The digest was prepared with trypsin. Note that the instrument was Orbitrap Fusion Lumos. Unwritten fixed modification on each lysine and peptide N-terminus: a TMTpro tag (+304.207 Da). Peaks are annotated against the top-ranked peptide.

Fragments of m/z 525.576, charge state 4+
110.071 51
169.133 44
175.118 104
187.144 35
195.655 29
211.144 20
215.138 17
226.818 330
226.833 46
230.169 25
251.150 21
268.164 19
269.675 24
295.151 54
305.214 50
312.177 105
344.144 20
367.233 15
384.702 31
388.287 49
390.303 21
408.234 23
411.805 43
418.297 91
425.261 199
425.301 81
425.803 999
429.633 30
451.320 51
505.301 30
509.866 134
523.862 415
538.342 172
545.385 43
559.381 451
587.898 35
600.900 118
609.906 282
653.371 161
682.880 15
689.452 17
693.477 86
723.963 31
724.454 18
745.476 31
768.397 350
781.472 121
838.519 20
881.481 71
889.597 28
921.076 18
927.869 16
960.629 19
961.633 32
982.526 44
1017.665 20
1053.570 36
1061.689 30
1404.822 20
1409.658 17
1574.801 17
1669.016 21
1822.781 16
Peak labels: 175.12 is y1, 312.18 is y2, 425.26 is y3, 538.34 is y4, 269.68 is y4 2+, 653.37 is y5, 768.40 is y6, 384.70 is y6 2+, 881.48 is y7, 982.53 is y8, 1053.57 is y9, 418.30 is b1, 425.80 is b2 2+, 523.86 is b4 2+, 559.38 is b5 2+, 609.91 is b6 2+, 723.96 is b8 2+, 781.47 is b9 2+, 295.15 is y2-NH3, 408.23 is y3-NH3, 600.90 is b6-H2O 2+, 390.30 is a1, 187.14 is internal TL-CO, 215.14 is internal TL, 251.15 is internal LH, 268.16 is internal PVA, 344.14 is internal LDD, 110.07 is immonium H, 305.21 is whole tag
Best match: IKPVATLDDILHR - 0.99
Modifications: only the fixed ones
Molecular formula: C83[13C]14H165N21[15N]4O25
Calculated monoisotopic mass: 2098.2760 Da
Explained intensity: 74%
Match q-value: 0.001
Order not shown by the fragments: P3-V4